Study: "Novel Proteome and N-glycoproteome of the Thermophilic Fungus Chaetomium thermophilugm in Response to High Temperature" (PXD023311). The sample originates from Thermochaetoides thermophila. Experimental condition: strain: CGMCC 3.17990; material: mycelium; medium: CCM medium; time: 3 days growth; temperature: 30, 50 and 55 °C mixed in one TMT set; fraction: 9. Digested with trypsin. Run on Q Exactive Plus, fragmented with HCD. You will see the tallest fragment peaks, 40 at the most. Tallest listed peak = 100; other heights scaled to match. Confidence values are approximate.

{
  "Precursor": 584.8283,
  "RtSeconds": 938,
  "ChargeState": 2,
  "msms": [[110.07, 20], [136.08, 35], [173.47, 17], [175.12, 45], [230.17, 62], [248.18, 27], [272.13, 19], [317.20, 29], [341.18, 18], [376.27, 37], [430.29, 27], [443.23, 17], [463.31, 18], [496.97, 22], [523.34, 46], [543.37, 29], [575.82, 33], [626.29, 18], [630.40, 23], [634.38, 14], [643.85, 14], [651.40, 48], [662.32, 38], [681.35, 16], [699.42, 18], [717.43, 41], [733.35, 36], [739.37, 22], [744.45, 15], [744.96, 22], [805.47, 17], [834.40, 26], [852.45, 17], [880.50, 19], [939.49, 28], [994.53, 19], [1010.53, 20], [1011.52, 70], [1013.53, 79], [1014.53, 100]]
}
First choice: [+229.1629]-SIISSYNR (99%)
PTMs: a TMT 6/10/11-plex tag on the N-terminus; Formula: C48[13C]4H86N13[15N]O16; Theoretical neutral mass: 1167.6451 Da; Share of listed intensity explained: 36%; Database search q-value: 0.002; From protein: Aconitate hydratase, mitochondrial (CTHT_0048840, G0SB45); Taxon: Chaetomium thermophilum; Specificity: one end was not made by the enzyme
Peak identities:
| m/z | ion |
|---|---|
| 175.12 | y1 +R |
| 626.29 | y5 |
| 739.37 | y6 +I |
| 317.20 | b1 +[+229.1629]-S |
| 430.29 | b2 +I |
| 543.37 | b3 +I |
| 630.40 | b4 +S |
| 717.43 | b5 +S |
| 880.50 | b6 +Y |
| 994.53 | b7 +N |
| 272.13 | y2-NH3 |
| 699.42 | b5-H2O |
| 575.82 | parent-H2O^2 |
| 136.08 | immonium Y |
| 230.17 | intact tag |